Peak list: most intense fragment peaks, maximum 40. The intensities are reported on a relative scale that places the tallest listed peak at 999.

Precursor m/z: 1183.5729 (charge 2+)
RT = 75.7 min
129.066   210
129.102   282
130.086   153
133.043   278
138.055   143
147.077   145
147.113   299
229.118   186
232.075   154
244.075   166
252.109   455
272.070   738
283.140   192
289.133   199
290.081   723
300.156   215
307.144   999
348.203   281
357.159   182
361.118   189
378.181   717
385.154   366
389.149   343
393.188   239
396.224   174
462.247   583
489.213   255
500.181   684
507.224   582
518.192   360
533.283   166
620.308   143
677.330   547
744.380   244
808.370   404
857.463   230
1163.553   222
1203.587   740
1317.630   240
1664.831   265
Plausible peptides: {"EC[Carbamidomethyl]IDLAPLHNPANIMGIEAC[Carbamidomethyl]K": "high"}
Formula: C100H164N28O32S3
Theoretical neutral mass: 2365.1229 Da
Precursor error: +3.5 ppm
Intensity explained: 87%
Bond coverage: 12 of 20
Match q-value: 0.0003
Source protein: Acetate kinase (ackA, Q73P66)
Taxon: Treponema denticola
Precursor neutral mass: 2365.131 Da
Marked peaks: y1 at 147.11, y2 at 307.14, y3 at 378.18, y4 at 507.22, y5 at 620.31, y6 at 677.33, y7 at 808.37, y11 at 1203.59, y12 at 1317.63, y15 at 1664.83, b2 at 290.08, b4 at 518.19, b10 at 1163.55, y1-H2O at 129.10, y1-NH3 at 130.09, y2-H2O at 289.13, y4-H2O at 489.21, b2-H2O at 272.07, b3-H2O at 385.15, b4-H2O at 500.18, internal ID at 229.12, internal AC[Carbamidomethyl] at 232.08, internal HN at 252.11, internal NPA at 283.14, internal DLA at 300.16, internal PLH at 348.20, internal EAC[Carbamidomethyl] at 361.12, internal C[Carbamidomethyl]ID at 389.15, internal PANI at 396.22, internal PLHN at 462.25, Imm-C(cam) at 133.04

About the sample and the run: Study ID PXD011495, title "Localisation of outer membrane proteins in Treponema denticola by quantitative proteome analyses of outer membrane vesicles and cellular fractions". The sample was obtained from Treponema denticola ATCC 35405. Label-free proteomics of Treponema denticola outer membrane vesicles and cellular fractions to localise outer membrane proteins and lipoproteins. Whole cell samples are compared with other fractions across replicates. Sample details: strain: ATCC 35405. Proteins were subjected to digestion with trypsin. Fragmentation: HCD; instrument: Q Exactive.